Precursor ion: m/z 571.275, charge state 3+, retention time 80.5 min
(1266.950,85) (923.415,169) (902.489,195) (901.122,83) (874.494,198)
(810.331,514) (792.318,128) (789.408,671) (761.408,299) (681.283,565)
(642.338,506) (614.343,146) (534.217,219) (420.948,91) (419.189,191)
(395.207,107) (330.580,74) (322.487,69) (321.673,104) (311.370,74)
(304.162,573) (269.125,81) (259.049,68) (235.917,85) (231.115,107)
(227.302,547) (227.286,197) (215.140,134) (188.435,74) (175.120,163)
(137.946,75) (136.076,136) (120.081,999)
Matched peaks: y1 = 175.120 | y2 = 304.162 | y3 = 419.189 | y4 = 534.217 | y5 = 681.283 | y6 = 810.331 | y7 = 923.415 | b6 = 642.338 | b6(2+) = 321.673 | b7 = 789.408 | b7(2+) = 395.207 | b8 = 902.489 | y6-H2O = 792.318 | a6 = 614.343 | a7 = 761.408 | a8 = 874.494 | immonium F = 120.081 | immonium Y = 136.076
Leading candidate: RPPGYAFLEFDDER
Estimated confidence: confident, 99%
Mods: none
Monoisotopic mass: 1710.8002 Da
Cleavages seen: 8 of 13
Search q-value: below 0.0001
Measured neutral mass: 1710.803 Da
Stretches of unproven order: R1-A6

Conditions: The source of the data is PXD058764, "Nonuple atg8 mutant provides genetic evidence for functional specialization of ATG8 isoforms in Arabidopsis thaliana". Sample: Arabidopsis thaliana. Sample conditions: strain: Col-0; material: seedlings, 7-day-old; extract: streptavidin pull-down of biotinylated proteins, on-bead trypsin digest. The digestion used trypsin. Fragmentation: HCD; instrument: Orbitrap Exploris 480.